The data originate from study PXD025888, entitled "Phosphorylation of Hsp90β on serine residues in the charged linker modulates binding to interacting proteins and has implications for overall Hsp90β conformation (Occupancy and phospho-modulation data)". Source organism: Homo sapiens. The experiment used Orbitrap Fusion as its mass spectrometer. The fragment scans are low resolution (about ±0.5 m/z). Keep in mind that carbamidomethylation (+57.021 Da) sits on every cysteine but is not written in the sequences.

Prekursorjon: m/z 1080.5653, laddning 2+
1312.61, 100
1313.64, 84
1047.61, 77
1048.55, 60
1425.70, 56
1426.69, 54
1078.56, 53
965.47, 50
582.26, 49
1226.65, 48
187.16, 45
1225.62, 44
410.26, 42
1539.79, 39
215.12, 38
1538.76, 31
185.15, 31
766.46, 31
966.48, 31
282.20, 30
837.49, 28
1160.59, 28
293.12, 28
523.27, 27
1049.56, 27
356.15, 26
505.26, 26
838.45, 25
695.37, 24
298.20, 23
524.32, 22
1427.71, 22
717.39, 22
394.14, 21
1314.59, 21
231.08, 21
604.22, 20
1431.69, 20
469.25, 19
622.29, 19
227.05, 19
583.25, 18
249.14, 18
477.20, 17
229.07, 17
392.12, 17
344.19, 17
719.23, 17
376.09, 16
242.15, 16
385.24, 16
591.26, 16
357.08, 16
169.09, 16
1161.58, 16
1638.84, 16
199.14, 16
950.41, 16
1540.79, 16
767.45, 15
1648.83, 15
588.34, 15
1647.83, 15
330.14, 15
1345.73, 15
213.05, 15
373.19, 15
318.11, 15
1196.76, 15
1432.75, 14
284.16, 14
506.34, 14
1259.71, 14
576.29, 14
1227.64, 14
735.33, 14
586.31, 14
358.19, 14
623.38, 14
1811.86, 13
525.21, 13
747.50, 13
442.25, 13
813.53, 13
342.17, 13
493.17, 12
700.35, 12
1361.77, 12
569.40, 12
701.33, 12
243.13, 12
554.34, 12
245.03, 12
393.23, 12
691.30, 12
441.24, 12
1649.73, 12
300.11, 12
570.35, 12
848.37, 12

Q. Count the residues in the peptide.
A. 19 residues in total.

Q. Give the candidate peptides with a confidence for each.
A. ETYEVLLSFIQAALGDQPR(+10), probability 0.99

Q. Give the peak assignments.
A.
  185.15 y1
  213.05 b2-H2O
  231.08 b2
  282.20 y2
  376.09 b3-H2O
  392.12 y3-H2O
  394.14 b3
  410.26 y3
  505.26 b4-H2O
  523.27 b4
  525.21 y4
  582.26 y5
  583.25 y5 isotope
  604.22 b5-H2O
  622.29 b5
  695.37 y6
  717.39 b6-H2O
  735.33 b6
  766.46 y7
  767.45 y7 isotope
  837.49 y8
  848.37 b7
  965.47 y9
  966.48 y9 isotope
  1078.56 y10
  1225.62 y11
  1312.61 y12
  1313.64 y12 isotope
  1425.70 y13
  1426.69 y13 isotope
  1538.76 y14

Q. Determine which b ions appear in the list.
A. b2, b3, b4, b5, b6 and b7.

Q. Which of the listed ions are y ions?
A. y1, y2, y3, y4, y5, y6, y7, y8, y9, y10, y11, y12, y13 and y14.